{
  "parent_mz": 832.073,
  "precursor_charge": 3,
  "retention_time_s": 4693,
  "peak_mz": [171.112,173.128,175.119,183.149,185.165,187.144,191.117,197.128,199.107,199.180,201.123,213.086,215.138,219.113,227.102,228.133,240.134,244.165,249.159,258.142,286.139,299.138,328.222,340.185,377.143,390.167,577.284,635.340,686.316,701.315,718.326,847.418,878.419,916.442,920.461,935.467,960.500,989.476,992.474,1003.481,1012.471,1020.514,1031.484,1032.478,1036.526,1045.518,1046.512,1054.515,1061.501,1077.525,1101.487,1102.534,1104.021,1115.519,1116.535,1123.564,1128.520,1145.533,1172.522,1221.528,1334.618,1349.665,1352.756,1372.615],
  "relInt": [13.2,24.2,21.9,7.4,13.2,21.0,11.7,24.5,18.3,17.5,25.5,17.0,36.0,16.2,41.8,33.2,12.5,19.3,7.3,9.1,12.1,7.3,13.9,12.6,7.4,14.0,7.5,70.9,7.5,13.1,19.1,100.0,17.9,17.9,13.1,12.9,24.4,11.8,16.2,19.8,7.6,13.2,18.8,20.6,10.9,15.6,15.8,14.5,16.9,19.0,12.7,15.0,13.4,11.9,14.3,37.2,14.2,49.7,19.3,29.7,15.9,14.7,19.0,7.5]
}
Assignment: GPWVHPEIDNPEYLPDPDLYK
Confidence: 0.90
Other candidates: none
Molecular formula: C117H164N26O35; Explained intensity: 34%; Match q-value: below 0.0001; Neutral mass: 2493.197 Da; Stretches of unproven order: G1-W3, V4-H5, P6-D9, P11-E12, P15-D16, P17-K21
Marked peaks: 340.185 internal PEI, 390.167 internal PEY, 577.284 b5, 635.340 y5, 686.316 b12^2+, 701.315 internal PDPDLY, 847.418 y7, 960.500 y8, 1031.484 b9, 1032.478 b9 M+1, 1077.525 y18^2+, 1123.564 y9, 1128.520 b10-17, 1145.533 b10, 1349.665 y11

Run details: Biological source: Nasonia vitripennis. Protease: trypsin. Instrument = Q Exactive HF.